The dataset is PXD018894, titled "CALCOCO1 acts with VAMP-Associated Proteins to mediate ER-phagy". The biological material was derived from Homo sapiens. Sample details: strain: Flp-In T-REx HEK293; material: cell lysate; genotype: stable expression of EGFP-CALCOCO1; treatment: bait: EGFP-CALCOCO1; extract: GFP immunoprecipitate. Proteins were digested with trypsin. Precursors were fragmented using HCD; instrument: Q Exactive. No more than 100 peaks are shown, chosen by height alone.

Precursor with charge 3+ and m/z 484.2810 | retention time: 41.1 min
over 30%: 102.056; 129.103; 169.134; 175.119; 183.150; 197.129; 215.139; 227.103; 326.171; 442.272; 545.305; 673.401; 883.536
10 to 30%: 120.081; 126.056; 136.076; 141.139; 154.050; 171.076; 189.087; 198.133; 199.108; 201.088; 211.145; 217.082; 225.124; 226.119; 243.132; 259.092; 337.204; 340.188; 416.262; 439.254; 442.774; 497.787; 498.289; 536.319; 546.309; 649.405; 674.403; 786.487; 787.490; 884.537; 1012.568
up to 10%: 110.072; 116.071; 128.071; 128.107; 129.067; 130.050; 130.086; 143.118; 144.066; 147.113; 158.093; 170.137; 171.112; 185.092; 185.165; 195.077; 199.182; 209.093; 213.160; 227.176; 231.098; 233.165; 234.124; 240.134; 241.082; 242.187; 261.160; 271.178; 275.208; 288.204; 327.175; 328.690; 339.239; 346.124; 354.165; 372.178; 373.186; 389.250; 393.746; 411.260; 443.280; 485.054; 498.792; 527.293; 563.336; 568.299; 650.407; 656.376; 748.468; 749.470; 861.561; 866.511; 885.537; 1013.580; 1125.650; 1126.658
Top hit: [Delta:H(2)C(2)]-VAELEPLKEQLR 0.90
Modifications: an acetaldehyde adduct on the N-terminus; Explained intensity: 64%; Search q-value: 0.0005; From protein: Calcium-binding and coiled-coil domain-containing protein 1 (CALCOCO1, Q9P1Z2); Residues: 335-346; Stretches of unproven order: V1-A2
Marked peaks: 102.056 immonium E; 158.093 y1-NH3; 169.134 a2; 170.137 a2 13C; 175.119 y1; 183.150 PL-CO internal; 197.129 b2; 198.133 b2 13C; 199.108 EP-CO internal; 201.088 AE internal; 209.093 EP-H2O internal; 211.145 PL internal; 227.103 EP internal; 242.187 LK internal; 271.178 y2-NH3; 288.204 y2; 326.171 b3; 327.175 b3 13C; 328.690 y5-NH3 2+; 337.204 y5 2+; 339.239 PLK internal; 340.188 LEP internal; 354.165 ELE-H2O internal; 372.178 ELE internal; 393.746 y6 2+; 411.260 a4; 416.262 y3; 439.254 b4; 442.272 y7 2+; 442.774 y7 2+ 13C; 443.280 y7 2+ 13C2; 497.787 y8-H2O 2+; 498.289 y8-H2O 2+ 13C; 498.792 y8-H2O 2+ 13C2; 527.293 y4-H2O; 545.305 y4; 546.309 y4 13C; 563.336 y9 2+; 568.299 b5; 656.376 y5-NH3; 673.401 y5; 674.403 y5 13C; 786.487 y6; 787.490 y6 13C; 866.511 y7-NH3; 883.536 y7; 884.537 y7 13C; 885.537 y7 13C2